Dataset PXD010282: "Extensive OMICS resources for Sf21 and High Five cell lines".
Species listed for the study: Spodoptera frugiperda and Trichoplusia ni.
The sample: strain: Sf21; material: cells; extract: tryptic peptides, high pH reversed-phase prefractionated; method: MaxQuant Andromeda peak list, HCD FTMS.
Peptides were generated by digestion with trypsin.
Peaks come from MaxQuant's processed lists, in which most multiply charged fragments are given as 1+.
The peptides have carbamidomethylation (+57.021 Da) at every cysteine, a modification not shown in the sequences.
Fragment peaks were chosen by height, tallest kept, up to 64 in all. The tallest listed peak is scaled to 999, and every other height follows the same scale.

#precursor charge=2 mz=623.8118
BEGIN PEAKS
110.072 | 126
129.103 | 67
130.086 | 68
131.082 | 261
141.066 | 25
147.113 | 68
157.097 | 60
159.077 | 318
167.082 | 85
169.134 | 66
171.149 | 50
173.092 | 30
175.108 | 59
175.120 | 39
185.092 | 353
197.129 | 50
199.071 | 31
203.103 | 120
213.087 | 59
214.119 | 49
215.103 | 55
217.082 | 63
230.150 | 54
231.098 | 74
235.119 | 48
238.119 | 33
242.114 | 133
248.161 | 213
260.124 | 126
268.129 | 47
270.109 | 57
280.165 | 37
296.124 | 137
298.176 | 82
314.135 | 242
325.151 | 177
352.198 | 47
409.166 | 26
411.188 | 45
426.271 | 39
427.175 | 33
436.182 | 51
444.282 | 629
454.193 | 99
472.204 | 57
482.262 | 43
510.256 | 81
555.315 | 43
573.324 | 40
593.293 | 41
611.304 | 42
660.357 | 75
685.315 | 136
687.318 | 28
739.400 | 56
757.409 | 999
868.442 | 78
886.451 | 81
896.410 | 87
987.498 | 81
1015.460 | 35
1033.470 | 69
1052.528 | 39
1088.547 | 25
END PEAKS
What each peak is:
- 129.10: y1-H2O
- 130.09: y1-NH3
- 131.08: a2
- 141.07: b2-H2O
- 147.11: y1
- 157.10: internal PS-CO
- 159.08: b2
- 167.08: internal PS-H2O
- 169.13: internal PV-CO
- 173.09: internal AT
- 175.11: internal TT-CO
- 185.09: internal PS
- 197.13: internal PV
- 199.07: internal SE-H2O
- 203.10: internal TT
- 213.09: internal TE-H2O
- 217.08: internal SE
- 230.15: y2-H2O
- 231.10: internal TE
- 242.11: b3-H2O
- 248.16: y2
- 260.12: b3
- 280.17: internal PVT-H2O
- 296.12: internal EPS-H2O
- 298.18: internal PVT
- 314.14: internal EPS
- 411.19: internal PSEP
- 426.27: y4-H2O
- 444.28: y4
- 472.20: b5-H2O
- 510.26: internal PSEPV
- 555.32: y5-H2O
- 573.32: y5
- 611.30: internal PSEPVT
- 660.36: y6
- 739.40: y7-H2O
- 757.41: y7
- 868.44: y8-H2O
- 886.45: y8
- 987.50: y9
- 1088.55: y10
Peptide: SATTEPSEPVTK
Confidence: confident
Mods: none
Chemical formula: C52H87N13O22
Theoretical neutral mass: 1245.6089 Da
Precursor error: +0.1 ppm
From protein: SFRICE_029754 (LOC118280626, A0A2H1W7R5)
Precursor neutral mass: 1245.609 Da
Order not shown by the fragments: S1-A2, P9-V10